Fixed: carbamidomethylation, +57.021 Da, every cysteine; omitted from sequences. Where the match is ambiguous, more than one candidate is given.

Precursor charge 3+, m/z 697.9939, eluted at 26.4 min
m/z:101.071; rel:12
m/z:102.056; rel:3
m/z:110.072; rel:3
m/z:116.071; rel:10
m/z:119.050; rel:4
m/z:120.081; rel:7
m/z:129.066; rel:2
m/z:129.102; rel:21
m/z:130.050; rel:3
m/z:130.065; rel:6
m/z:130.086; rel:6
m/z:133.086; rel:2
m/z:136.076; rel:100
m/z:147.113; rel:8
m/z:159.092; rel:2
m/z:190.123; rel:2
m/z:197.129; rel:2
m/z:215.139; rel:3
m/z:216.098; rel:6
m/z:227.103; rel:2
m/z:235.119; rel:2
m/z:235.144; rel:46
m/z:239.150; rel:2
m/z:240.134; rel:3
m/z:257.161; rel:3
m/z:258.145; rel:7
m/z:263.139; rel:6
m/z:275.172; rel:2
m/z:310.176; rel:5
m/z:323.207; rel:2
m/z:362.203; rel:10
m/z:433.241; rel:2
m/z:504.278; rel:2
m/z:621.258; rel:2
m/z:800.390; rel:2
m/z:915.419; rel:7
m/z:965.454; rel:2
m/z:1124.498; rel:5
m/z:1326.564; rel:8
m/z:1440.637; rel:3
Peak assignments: 101.071 is imm Q; 120.081 is imm F; 129.102 is y1-H2O+; 130.086 is y1-NH3+; 136.076 is imm Y; 147.113 is y1+; 216.098 is internal SQ; 235.144 is a2+; 257.161 is y2-H2O+; 258.145 is y2-NH3+; 263.139 is b2+; 275.172 is y2+; 362.203 is y3+; 433.241 is y4+; 504.278 is y5+; 800.390 is y14++; 915.419 is y16++
Best hit: YVDDTQFVRFDSDAASQK
Probability correct: 90%
Not ruled out: nothing close
Mods: none; Molecular formula: C91H134N24O33; Precursor mass error: +2.6 ppm; Backbone bonds with an ion: 7 of 17; Measured neutral mass: 2090.960 Da; Order taken from the database: Y1-V2, T5-D13

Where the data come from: The biological source of the sample is Homo sapiens. Recorded for this sample: strain: EBV-transformed B-lymphoblastoid cell line; material: cells; medium: RPMI with 10% fetal calf serum; extract: HLA-DQ bound peptides, anti-DQ affinity purification and acid elution; method: nano-LC C18, Q Exactive data-dependent acquisition, positive mode. Fragmentation mode: HCD.